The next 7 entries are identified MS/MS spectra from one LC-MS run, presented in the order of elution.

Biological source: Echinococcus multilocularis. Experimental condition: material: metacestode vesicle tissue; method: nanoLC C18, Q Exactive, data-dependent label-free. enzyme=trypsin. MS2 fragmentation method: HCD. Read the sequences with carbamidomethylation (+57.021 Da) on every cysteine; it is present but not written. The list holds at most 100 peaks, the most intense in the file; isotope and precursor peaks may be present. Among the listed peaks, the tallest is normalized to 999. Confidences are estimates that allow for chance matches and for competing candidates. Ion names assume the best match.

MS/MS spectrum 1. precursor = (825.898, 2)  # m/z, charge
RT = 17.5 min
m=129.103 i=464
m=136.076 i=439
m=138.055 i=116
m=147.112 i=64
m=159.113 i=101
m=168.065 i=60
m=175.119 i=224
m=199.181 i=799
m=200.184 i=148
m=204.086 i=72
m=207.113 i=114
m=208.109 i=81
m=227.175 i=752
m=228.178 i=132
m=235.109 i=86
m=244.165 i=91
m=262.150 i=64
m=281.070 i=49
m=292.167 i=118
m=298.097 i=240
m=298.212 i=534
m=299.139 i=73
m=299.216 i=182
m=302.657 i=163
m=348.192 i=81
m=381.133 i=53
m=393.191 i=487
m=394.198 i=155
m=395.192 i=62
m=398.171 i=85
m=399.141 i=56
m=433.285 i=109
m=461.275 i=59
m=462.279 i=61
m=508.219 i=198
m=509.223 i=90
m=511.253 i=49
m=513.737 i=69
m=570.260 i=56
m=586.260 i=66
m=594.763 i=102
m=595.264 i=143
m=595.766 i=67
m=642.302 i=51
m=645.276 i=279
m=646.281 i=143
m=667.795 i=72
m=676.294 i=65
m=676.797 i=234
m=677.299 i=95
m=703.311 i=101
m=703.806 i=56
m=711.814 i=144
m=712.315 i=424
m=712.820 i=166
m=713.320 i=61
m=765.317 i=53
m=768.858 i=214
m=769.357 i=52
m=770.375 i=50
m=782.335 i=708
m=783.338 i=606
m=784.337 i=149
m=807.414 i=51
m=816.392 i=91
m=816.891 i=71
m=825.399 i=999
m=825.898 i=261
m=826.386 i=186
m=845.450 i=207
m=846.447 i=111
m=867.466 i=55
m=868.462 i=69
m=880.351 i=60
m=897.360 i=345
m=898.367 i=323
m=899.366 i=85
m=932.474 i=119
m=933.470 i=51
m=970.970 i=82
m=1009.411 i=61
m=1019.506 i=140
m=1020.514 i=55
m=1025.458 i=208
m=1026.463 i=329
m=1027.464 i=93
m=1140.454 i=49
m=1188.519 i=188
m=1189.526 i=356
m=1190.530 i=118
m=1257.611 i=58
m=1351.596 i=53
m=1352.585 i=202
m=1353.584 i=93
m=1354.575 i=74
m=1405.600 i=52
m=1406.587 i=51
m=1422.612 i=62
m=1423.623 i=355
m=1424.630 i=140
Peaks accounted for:
- imm(Y), 136.076
- y1+, 175.119
- a2+, 199.181
- a2+ 13C, 200.184
- int. AY-CO, 207.113
- b2+, 227.175
- b2+ 13C, 228.178
- int. AY, 235.109
- y2+, 262.150
- int. YK, 292.167
- b3+, 298.212
- b3+ 13C, 299.216
- int. IAY, 348.192
- y3+, 393.191
- y3+ 13C, 394.198
- int. AYY, 398.171
- b4+, 461.275
- y4+, 508.219
- y4+ 13C, 509.223
- int. IAYY, 511.253
- y9++, 594.763
- y9++ 13C, 595.264
- y9++ 13C2, 595.766
- y5+, 645.276
- y5+ 13C, 646.281
- y10++, 676.294
- y10++ 13C, 676.797
- y10++ 13C2, 677.299
- y11++, 711.814
- y11++ 13C, 712.315
- y11++ 13C2, 712.820
- y11++ 13C3, 713.320
- y6+, 782.335
- y6+ 13C, 783.338
- y6+ 13C2, 784.337
- parent-NH3++, 816.392
- parent-NH3++ 13C, 816.891
- b7+, 867.466
- b7+ 13C, 868.462
- y7+, 897.360
- y7+ 13C, 898.367
- y7+ 13C2, 899.366
- y8+, 1025.458
- y8+ 13C, 1026.463
- y8+ 13C2, 1027.464
- y9+, 1188.519
- y9+ 13C, 1189.526
- y9+ 13C2, 1190.530
- y11-NH3+, 1405.600
- y11+, 1422.612
- y11+ 13C, 1423.623
- y11+ 13C2, 1424.630
Match: IIAYYKDHHDMSR selected as M+2
Assignment confidence: 99%
Lower-ranked matches: -
Modifications: none
Calculated monoisotopic mass: 1647.7828 Da
Bond coverage: 11 of 12

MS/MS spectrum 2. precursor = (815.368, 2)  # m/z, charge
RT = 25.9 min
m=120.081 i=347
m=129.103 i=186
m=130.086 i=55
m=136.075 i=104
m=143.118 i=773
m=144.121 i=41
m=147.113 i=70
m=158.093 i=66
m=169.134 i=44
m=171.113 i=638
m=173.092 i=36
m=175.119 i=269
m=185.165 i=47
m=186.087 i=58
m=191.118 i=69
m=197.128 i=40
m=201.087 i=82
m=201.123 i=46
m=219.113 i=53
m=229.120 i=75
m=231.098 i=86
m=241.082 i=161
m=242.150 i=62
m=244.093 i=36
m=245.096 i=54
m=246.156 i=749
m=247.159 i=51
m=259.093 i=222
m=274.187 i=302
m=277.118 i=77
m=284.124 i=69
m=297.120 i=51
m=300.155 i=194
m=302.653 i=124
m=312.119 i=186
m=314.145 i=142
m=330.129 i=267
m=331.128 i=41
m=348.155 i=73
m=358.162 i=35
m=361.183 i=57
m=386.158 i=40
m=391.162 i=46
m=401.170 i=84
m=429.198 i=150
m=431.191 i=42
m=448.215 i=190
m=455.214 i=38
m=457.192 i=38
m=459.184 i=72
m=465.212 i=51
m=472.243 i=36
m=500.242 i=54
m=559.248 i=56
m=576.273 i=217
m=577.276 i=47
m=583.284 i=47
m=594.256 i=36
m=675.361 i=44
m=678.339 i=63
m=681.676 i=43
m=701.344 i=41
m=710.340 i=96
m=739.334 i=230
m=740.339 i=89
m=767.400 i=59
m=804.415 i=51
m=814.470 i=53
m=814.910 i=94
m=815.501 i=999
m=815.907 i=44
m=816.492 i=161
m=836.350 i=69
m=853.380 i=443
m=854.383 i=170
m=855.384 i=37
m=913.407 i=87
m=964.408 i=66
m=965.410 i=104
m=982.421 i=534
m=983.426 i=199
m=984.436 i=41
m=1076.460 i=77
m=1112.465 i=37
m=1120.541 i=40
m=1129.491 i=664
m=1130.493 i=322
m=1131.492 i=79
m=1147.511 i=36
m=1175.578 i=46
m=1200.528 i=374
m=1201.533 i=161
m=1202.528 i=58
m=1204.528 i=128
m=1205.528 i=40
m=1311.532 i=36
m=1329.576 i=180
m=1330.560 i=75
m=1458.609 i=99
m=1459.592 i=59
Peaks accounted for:
- imm(F), 120.081
- imm(Y), 136.075
- a2+, 143.118
- a2+ 13C, 144.121
- y1-NH3+, 158.093
- b2+, 171.113
- int. EA-CO, 173.092
- y1+, 175.119
- int. AF-CO, 191.118
- int. EA, 201.087
- int. VE-CO, 201.123
- int. AF, 219.113
- int. VE, 229.120
- int. EE-CO, 231.098
- int. EE-H2O, 241.082
- int. EN, 244.093
- y2+, 246.156
- y2+ 13C, 247.159
- int. EE, 259.093
- int. FE, 277.118
- b3+, 300.155
- int. EEA-H2O, 312.119
- int. EEA, 330.129
- int. EAF, 348.155
- int. VEE, 358.162
- y3+, 361.183
- int. FEN, 391.162
- b4+, 429.198
- y4-NH3+, 431.191
- y4+, 448.215
- y5-NH3+, 559.248
- y5+, 576.273
- y5+ 13C, 577.276
- y6+, 739.334
- y6+ 13C, 740.339
- y7-NH3+, 836.350
- y7+, 853.380
- y7+ 13C, 854.383
- y7+ 13C2, 855.384
- y8-H2O+, 964.408
- y8-H2O+ 13C, 965.410
- y8+, 982.421
- y8+ 13C, 983.426
- y8+ 13C2, 984.436
- y9-NH3+, 1112.465
- y9+, 1129.491
- y9+ 13C, 1130.493
- y9+ 13C2, 1131.492
- y10+, 1200.528
- y10+ 13C, 1201.533
- y10+ 13C2, 1202.528
- y11+, 1329.576
- y12+, 1458.609
Match: AVEEAFENYQSDAR selected as M+1
Assignment confidence: 99%
Lower-ranked matches: -
Modifications: none
Calculated monoisotopic mass: 1627.7114 Da
Bond coverage: 12 of 13

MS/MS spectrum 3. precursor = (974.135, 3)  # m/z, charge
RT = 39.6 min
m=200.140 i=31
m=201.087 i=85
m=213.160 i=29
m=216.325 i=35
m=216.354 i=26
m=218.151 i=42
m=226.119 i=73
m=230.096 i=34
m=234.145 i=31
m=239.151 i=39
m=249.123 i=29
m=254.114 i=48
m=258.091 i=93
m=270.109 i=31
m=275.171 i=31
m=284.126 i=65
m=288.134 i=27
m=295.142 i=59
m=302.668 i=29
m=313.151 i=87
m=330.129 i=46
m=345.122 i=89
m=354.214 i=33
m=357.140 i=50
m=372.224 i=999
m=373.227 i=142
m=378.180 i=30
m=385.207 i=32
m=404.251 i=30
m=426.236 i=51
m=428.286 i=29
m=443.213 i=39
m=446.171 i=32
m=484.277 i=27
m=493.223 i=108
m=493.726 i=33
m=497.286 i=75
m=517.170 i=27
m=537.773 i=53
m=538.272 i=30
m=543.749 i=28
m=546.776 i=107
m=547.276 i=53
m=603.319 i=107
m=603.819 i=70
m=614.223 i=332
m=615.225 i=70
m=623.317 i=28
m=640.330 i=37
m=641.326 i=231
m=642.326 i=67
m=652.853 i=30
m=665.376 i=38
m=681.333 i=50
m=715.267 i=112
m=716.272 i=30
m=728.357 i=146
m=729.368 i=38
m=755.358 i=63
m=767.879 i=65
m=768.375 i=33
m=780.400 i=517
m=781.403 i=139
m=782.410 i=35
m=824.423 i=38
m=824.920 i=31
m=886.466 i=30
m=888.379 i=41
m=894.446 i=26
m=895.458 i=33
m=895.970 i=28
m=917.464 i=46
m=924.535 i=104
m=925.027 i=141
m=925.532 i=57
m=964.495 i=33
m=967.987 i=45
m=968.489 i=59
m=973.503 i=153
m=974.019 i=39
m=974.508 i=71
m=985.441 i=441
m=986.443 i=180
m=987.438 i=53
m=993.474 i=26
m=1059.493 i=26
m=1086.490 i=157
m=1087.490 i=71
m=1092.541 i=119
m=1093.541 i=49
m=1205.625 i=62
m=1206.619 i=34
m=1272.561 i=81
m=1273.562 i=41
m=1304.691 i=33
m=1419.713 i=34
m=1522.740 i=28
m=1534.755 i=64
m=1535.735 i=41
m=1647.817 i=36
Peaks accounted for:
- y2-H2O+, 200.140
- int. IV, 213.160
- y2+, 218.151
- int. PGA, 226.119
- int. PC-CO, 230.096
- b2-NH3+, 239.151
- int. PC, 258.091
- int. PGD, 270.109
- y3+, 275.171
- int. PAD, 284.126
- int. WT, 288.134
- int. PSQ-H2O, 295.142
- int. PSQ, 313.151
- int. VDD, 330.129
- int. PCS, 345.122
- y4-H2O+, 354.214
- int. SPGD, 357.140
- y4+, 372.224
- y4+ 13C, 373.227
- int. PSQI, 426.236
- int. IVDD, 443.213
- int. TPCS, 446.171
- y10++, 493.223
- y10++ 13C, 493.726
- b5+, 497.286
- b11-H2O++, 537.773
- b11-H2O++ 13C, 538.272
- y11++, 543.749
- b11++, 546.776
- b11++ 13C, 547.276
- b12++, 603.319
- b12++ 13C, 603.819
- int. PCSPGD, 614.223
- int. PCSPGD 13C, 615.225
- y7-H2O+, 623.317
- int. PSQIVD, 640.330
- y7+, 641.326
- y7+ 13C, 642.326
- b13++, 652.853
- b7+, 665.376
- y8+, 728.357
- b15++, 767.879
- b15++ 13C, 768.375
- b8+, 780.400
- b8+ 13C, 781.403
- b8+ 13C2, 782.410
- b16++, 824.423
- b16++ 13C, 824.920
- y9+, 888.379
- b17++, 917.464
- b10+, 964.495
- b18++, 967.987
- b18++ 13C, 968.489
- y10+, 985.441
- y10+ 13C, 986.443
- y10+ 13C2, 987.438
- y11+, 1086.490
- y11+ 13C, 1087.490
- b11+, 1092.541
- b11+ 13C, 1093.541
- b12+, 1205.625
- b12+ 13C, 1206.619
- y12+, 1272.561
- y12+ 13C, 1273.562
- b13+, 1304.691
- b14+, 1419.713
- b15+, 1534.755
- b16+, 1647.817
Match: VRGPSPADPSQIVDDLWTPCSPGDPGAK selected as M+1
Assignment confidence: 99%
Lower-ranked matches: -
Modifications: only the fixed ones
Calculated monoisotopic mass: 2918.3869 Da
Bond coverage: 18 of 27

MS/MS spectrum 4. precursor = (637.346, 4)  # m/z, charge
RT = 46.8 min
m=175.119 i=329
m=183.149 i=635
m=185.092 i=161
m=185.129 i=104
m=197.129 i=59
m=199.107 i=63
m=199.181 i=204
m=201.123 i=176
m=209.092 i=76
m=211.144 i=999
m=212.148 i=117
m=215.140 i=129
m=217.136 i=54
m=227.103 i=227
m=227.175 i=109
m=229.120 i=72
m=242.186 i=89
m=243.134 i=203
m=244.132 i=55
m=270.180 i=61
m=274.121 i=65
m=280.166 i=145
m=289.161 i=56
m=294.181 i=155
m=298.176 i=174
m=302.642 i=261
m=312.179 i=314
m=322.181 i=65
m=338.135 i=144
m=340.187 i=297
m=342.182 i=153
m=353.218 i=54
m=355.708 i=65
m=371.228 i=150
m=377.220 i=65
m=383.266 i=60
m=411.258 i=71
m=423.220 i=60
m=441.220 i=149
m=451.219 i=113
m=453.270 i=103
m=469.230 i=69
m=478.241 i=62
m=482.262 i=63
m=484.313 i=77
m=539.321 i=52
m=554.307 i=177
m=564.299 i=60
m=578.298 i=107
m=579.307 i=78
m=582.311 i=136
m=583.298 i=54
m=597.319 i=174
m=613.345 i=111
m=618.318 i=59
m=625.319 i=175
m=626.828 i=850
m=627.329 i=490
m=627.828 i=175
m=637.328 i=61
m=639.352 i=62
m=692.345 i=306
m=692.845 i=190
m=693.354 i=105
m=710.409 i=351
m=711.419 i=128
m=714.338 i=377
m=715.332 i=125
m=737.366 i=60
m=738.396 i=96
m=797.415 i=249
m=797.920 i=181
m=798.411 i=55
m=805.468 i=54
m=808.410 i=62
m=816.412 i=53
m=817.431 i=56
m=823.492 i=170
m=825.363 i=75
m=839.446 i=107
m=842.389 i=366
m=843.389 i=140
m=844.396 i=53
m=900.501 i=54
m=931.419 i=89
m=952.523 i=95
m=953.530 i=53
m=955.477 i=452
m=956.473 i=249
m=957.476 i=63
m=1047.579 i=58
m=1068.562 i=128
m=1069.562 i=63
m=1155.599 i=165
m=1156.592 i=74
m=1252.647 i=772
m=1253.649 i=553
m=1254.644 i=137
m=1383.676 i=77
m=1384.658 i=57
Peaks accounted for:
- y1+, 175.119
- int. PL-CO, 183.149
- int. PS, 185.092
- int. EP-CO, 199.107
- int. LL-CO, 199.181
- int. SI, 201.123
- int. EP-H2O, 209.092
- int. PL, 211.144
- int. PL 13C, 212.148
- int. EL-CO, 215.140
- int. EP, 227.103
- int. LL, 227.175
- b2+, 242.186
- int. EL, 243.134
- int. CL, 274.121
- int. PSI-H2O, 280.166
- int. PSI, 298.176
- y2+, 312.179
- int. PEL, 340.187
- int. PLM, 342.182
- b3-H2O+, 353.218
- b6++, 355.708
- b3+, 371.228
- int. PSIL, 411.258
- y3+, 441.220
- int. PELL, 453.270
- y7-H2O++, 469.230
- y7++, 478.241
- int. PSILQ, 539.321
- y4+, 554.307
- y9++, 578.298
- int. PELLE, 582.311
- b5+, 597.319
- y10-NH3++, 618.318
- y10++, 626.828
- y10++ 13C, 627.329
- y10++ 13C2, 627.828
- int. PLMPSI, 639.352
- y11++, 692.345
- y11++ 13C, 692.845
- b6+, 710.409
- b6+ 13C, 711.419
- y5+, 714.338
- y13++, 797.415
- y13++ 13C, 797.920
- b7-H2O+, 805.468
- b7+, 823.492
- y6-NH3+, 825.363
- y6+, 842.389
- y6+ 13C, 843.389
- y6+ 13C2, 844.396
- b8+, 952.523
- b8+ 13C, 953.530
- y7+, 955.477
- y7+ 13C, 956.473
- y7+ 13C2, 957.476
- y8+, 1068.562
- y8+ 13C, 1069.562
- y9+, 1155.599
- y9+ 13C, 1156.592
- y10+, 1252.647
- y10+ 13C, 1253.649
- y10+ 13C2, 1254.644
- y11+, 1383.676
Match: LKEPELLEPLMPSILQCLEHR selected as M+1
Assignment confidence: 99%
Lower-ranked matches: -
Modifications: only the fixed ones
Calculated monoisotopic mass: 2544.3444 Da
Bond coverage: 17 of 20

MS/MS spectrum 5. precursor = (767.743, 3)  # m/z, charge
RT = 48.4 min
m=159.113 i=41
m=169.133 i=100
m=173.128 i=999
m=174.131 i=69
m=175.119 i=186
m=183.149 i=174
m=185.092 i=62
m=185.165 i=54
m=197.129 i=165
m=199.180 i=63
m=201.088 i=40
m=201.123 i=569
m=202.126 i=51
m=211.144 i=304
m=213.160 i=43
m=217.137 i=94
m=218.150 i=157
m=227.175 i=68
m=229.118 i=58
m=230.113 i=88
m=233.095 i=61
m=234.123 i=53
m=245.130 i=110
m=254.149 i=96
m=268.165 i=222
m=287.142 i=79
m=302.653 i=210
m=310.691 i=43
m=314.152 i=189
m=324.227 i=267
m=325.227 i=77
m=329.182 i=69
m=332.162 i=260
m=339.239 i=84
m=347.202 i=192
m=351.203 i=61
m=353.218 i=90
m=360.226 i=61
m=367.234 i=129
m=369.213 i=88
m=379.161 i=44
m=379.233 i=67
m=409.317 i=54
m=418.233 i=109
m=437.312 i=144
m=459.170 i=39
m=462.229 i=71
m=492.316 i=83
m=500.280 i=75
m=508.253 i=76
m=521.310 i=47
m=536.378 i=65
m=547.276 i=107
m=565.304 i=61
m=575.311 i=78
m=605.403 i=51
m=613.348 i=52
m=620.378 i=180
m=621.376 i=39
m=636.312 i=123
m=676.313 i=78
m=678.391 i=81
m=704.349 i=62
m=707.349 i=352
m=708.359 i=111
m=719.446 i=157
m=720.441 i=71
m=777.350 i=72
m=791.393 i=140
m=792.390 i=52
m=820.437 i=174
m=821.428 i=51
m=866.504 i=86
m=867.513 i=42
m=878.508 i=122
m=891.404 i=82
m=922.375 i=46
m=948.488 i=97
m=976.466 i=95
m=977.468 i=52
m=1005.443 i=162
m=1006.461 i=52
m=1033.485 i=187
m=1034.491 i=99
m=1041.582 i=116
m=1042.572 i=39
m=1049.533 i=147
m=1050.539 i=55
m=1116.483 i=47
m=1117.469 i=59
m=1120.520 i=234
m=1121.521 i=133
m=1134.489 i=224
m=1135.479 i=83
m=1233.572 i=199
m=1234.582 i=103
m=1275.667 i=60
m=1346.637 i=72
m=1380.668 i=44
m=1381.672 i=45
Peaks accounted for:
- a2+, 173.128
- a2+ 13C, 174.131
- b2+, 201.123
- b2+ 13C, 202.126
- y2+, 218.150
- b3-H2O+, 314.152
- int. PLL, 324.227
- y3-H2O+, 329.182
- b3+, 332.162
- y4+, 418.233
- int. PLLL, 437.312
- int. EEAE, 459.170
- int. PLLLV, 536.378
- y5+, 547.276
- b6-H2O+, 613.348
- y6+, 676.313
- y7+, 777.350
- y8+, 891.404
- y9+, 1005.443
- y10-H2O+, 1116.483
- y10-NH3+, 1117.469
- y10+, 1134.489
- y11+, 1233.572
- y11+ 13C, 1234.582
- y12+, 1346.637
Match: SIMLSVPLLLVENNTEEAEAK selected as M+1
Assignment confidence: 99%
Lower-ranked matches: -
Modifications: none
Calculated monoisotopic mass: 2299.1981 Da
Bond coverage: 12 of 20

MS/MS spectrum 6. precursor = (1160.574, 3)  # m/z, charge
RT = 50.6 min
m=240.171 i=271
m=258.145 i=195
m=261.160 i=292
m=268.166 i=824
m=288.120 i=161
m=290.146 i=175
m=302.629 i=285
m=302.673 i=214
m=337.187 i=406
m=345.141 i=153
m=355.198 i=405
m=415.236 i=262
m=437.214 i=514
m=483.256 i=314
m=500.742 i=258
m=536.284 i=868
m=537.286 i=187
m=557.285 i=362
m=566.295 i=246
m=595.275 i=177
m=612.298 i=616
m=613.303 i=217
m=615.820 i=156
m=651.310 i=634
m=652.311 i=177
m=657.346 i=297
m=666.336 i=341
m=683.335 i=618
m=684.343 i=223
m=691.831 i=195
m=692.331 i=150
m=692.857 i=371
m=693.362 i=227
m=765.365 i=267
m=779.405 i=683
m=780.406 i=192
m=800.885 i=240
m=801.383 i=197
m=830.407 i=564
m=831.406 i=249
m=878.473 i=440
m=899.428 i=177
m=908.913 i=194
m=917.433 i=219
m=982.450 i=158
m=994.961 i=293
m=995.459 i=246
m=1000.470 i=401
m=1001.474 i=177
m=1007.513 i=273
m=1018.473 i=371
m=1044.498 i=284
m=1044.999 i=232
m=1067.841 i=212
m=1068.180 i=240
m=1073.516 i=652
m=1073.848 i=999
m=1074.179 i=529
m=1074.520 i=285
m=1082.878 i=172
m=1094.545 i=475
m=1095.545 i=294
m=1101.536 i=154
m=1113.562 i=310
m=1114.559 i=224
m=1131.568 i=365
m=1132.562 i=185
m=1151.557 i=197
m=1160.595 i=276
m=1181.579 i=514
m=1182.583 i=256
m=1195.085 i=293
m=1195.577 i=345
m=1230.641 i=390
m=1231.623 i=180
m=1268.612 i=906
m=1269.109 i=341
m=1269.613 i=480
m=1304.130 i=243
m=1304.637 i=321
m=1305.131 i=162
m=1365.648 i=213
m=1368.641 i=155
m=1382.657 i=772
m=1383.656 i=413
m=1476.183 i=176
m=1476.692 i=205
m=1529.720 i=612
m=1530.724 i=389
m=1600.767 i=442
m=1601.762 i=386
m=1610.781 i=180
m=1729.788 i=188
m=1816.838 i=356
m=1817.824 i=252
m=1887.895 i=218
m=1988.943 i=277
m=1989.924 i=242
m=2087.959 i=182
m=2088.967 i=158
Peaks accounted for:
- int. GLS, 258.145
- b2+, 261.160
- int. IPG, 268.166
- int. ASE, 288.120
- y2+, 290.146
- int. SQE, 345.141
- int. PGLS, 355.198
- b4+, 415.236
- y3+, 437.214
- int. PGLSQ, 483.256
- y4+, 536.284
- y4+ 13C, 537.286
- int. PGLSQE, 612.298
- int. PGLSQE 13C, 613.303
- y5+, 651.310
- y5+ 13C, 652.311
- y12++, 691.831
- y12++ 13C, 692.331
- y13++, 765.365
- y6+, 779.405
- y6+ 13C, 780.406
- y14++, 800.885
- y14++ 13C, 801.383
- y7+, 878.473
- y16++, 908.913
- y18++, 994.961
- y18++ 13C, 995.459
- y8+, 1007.513
- y19++, 1044.498
- y19++ 13C, 1044.999
- b10-NH3+, 1073.516
- b10-NH3+ 13C, 1074.520
- y9+, 1094.545
- y9+ 13C, 1095.545
- y21++, 1151.557
- y10+, 1181.579
- y10+ 13C, 1182.583
- y22++, 1195.085
- y22++ 13C, 1195.577
- y11+, 1268.612
- y11+ 13C, 1269.613
- y24++, 1304.130
- y24++ 13C, 1304.637
- y24++ 13C2, 1305.131
- y25++, 1368.641
- y12+, 1382.657
- y12+ 13C, 1383.656
- y27++, 1476.183
- y27++ 13C, 1476.692
- y13+, 1529.720
- y13+ 13C, 1530.724
- y14+, 1600.767
- y14+ 13C, 1601.762
- y15+, 1729.788
- y16+, 1816.838
- y17+, 1887.895
- y18+, 1988.943
Match: FIPGLSQEAFSTIVTASEAFNSSSEVKDVFDR selected as M+1
Assignment confidence: 99%
Lower-ranked matches: -
Modifications: none
Calculated monoisotopic mass: 3477.6940 Da
Bond coverage: 25 of 31

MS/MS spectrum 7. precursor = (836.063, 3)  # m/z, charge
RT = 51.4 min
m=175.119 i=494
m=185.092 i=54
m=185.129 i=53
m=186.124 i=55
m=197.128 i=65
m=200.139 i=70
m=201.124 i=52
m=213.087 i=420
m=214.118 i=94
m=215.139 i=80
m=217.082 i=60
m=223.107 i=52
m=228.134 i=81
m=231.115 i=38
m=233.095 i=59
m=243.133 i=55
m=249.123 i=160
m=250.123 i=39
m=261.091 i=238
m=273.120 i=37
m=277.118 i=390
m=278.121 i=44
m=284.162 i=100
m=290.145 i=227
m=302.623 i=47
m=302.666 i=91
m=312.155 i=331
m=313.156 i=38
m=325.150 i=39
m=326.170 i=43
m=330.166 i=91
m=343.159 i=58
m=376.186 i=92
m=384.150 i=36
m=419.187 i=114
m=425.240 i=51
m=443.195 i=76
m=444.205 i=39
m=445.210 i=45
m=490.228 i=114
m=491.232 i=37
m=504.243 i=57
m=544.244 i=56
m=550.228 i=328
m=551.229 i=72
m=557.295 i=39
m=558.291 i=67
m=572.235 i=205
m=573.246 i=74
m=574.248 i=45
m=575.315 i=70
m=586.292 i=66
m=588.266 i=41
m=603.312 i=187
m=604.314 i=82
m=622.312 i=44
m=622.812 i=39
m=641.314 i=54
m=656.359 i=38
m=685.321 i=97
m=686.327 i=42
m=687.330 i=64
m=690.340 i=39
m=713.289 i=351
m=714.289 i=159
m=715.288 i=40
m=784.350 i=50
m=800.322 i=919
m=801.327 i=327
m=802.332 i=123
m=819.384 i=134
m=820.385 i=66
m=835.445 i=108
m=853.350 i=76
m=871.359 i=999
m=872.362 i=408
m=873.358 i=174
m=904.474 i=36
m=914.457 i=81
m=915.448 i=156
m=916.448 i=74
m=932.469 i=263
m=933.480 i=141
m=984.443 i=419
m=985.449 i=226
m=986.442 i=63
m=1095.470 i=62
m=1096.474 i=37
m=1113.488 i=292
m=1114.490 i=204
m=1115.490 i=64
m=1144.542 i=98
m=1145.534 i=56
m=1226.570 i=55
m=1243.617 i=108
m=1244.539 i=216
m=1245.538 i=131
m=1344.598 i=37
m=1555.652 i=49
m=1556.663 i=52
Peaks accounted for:
- y1+, 175.119
- int. PD-CO, 185.092
- int. IA, 185.129
- int. VN-CO, 186.124
- int. NI-CO, 200.139
- int. IS, 201.124
- int. PD, 213.087
- int. VN, 214.118
- int. EL-CO, 215.139
- int. SE, 217.082
- int. NI, 228.134
- int. ME-CO, 233.095
- int. EL, 243.133
- a2+, 249.123
- a2+ 13C, 250.123
- int. ME, 261.091
- y2-NH3+, 273.120
- b2+, 277.118
- b2+ 13C, 278.121
- y2+, 290.145
- int. PDV, 312.155
- int. PDV 13C, 313.156
- int. EVN-H2O, 325.150
- int. LPD, 326.170
- int. ISE, 330.166
- int. EVN, 343.159
- b3+, 376.186
- y3+, 419.187
- int. LPDV, 425.240
- int. NISE, 444.205
- b4+, 490.228
- b4+ 13C, 491.232
- y4+, 550.228
- y4+ 13C, 551.229
- a5+, 575.315
- b5+, 603.312
- b5+ 13C, 604.314
- b6+, 690.340
- y5+, 713.289
- y5+ 13C, 714.289
- y5+ 13C2, 715.288
- y6+, 800.322
- y6+ 13C, 801.327
- y6+ 13C2, 802.332
- b7+, 819.384
- b7+ 13C, 820.385
- y7-H2O+, 853.350
- y7+, 871.359
- y7+ 13C, 872.362
- y7+ 13C2, 873.358
- a8+, 904.474
- b8-H2O+, 914.457
- b8-NH3+, 915.448
- b8-NH3+ 13C, 916.448
- b8+, 932.469
- b8+ 13C, 933.480
- y8+, 984.443
- y8+ 13C, 985.449
- y9-H2O+, 1095.470
- y9-H2O+ 13C, 1096.474
- y9+, 1113.488
- y9+ 13C, 1114.490
- y9+ 13C2, 1115.490
- b10+, 1144.542
- b11+, 1243.617
Match: FEVNISELPDVM(+15.99)EIASYMEDR selected as M+3
Assignment confidence: 90%
Lower-ranked matches: -
Modifications: oxidation on M12
Calculated monoisotopic mass: 2502.1294 Da
Bond coverage: 18 of 20